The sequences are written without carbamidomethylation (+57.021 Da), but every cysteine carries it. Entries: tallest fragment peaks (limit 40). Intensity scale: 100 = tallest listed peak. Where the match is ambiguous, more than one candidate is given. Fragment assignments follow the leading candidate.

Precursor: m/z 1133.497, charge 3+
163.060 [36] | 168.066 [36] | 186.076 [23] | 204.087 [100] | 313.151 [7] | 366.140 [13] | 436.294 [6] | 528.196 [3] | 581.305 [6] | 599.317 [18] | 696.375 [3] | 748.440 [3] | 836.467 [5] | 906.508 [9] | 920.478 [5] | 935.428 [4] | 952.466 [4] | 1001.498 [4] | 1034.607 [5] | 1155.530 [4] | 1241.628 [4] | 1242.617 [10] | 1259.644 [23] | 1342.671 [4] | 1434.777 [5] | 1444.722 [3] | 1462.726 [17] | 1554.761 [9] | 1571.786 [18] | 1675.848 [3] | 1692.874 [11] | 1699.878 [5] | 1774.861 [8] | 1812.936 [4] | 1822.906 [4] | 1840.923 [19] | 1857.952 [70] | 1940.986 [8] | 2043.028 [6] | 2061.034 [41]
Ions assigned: 168.066: HexNAc-2H2O oxonium, 186.076: HexNAc-H2O oxonium, 204.087: HexNAc oxonium, 313.151: int. PNT, 366.140: HexHexNAc oxonium, 436.294: int. PPIK, 528.196: Hex2HexNAc oxonium, 581.305: b6-H2O, 599.317: b6, 696.375: b7, 906.508: b9, 935.428: y9-NH3, 1034.607: b10, 1241.628: y12-H2O, 1242.617: y12-NH3, 1259.644: y12, 1342.671: y13-H2O, 1434.777: b14, 1554.761: y15-NH3, 1571.786: y15, 1675.848: b17-NH3, 1692.874: b17, 1699.878: y16, 1857.952: Y0, 2061.034: Y1
Top hit: SAKPNTPPIKQSGQSGN(HexNAc2Hex7)F (0.90)
Modified residues: an N-glycan of composition HexNAc2Hex7 on N17 | Monoisotopic mass: 3397.4666 Da | Share of listed intensity explained: 77% | Precursor neutral mass: 3397.469 Da

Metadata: Source species: Caenorhabditis elegans. Conditions of this sample: strain: syp-4::ha(ie29); gfp::cosa-1(meIs8); genotype: HA-tagged SYP-4, GFP-tagged COSA-1; material: meiotic nuclei from germline; time: young adult (48 hours after L1); medium: peptone-enriched nematode growth medium with E. coli OP50; treatment: bait: anti-HA antibody (SYP-4::HA); extract: anti-HA immunoprecipitation, in-gel digestion. Protein cleavage by chymotrypsin.